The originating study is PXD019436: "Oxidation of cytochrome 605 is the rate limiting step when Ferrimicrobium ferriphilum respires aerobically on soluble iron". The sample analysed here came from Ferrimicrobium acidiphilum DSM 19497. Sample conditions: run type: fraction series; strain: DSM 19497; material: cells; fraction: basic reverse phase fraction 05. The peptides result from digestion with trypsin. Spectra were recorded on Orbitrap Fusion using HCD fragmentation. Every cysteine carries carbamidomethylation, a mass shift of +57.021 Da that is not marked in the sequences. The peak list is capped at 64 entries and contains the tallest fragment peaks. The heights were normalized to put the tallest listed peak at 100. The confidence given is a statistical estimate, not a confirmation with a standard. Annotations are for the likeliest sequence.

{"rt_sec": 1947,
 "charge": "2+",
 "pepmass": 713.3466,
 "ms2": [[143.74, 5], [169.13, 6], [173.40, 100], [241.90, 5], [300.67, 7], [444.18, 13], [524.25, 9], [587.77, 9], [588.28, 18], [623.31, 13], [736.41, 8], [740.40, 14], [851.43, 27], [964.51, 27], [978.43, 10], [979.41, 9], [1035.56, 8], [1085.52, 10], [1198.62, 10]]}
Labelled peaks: 524.25 y4; 623.31 y5; 736.41 y6; 851.43 y7; 964.51 y8; 1035.56 y9; 444.18 b5-H2O
First choice: SDTSAIDIVYEGR (0.99)
Modified residues: none | Elemental formula: C60H96N16O24 | Bonds covered: 6 of 12 | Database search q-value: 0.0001 | From protein: HTH-type transcriptional repressor PurR (purR, A0A0D8FW90) | Position in protein: 492-504 | Organism: Ferrimicrobium acidiphilum | Stretches of unproven order: S1-S4, Y10-R13